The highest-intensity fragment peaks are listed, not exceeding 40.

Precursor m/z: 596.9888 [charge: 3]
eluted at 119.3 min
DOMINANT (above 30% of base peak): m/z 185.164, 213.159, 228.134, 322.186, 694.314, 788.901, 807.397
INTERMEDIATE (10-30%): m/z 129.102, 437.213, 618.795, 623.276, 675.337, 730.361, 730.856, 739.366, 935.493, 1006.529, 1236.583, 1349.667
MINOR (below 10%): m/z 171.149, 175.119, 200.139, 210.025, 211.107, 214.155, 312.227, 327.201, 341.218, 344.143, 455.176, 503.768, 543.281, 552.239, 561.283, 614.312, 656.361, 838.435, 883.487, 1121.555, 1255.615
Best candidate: LVVEIDNAKLAADDFR
Match confidence: 0.95
Calculated mass: 1787.9418 Da
Cleavages seen: 12 of 15
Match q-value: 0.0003
Organism: Homo sapiens
Stretches of unproven order: E4-N7
Peak assignments: 175.119 is y1; 185.164 is a2; 200.139 is int. AK; 213.159 is b2; 312.227 is b3; 322.186 is y2; 437.213 is y3; 503.768 is y9^2+; 552.239 is y4; 623.276 is y5; 694.314 is y6; 730.361 is y13-H2O^2+; 730.856 is y13-NH3^2+; 739.366 is y13^2+; 788.901 is y14^2+; 807.397 is y7; 838.435 is y15^2+; 935.493 is y8; 1006.529 is y9

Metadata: The study covers Homo sapiens and Mus musculus. Digestion: trypsin. Which instrument? Q Exactive.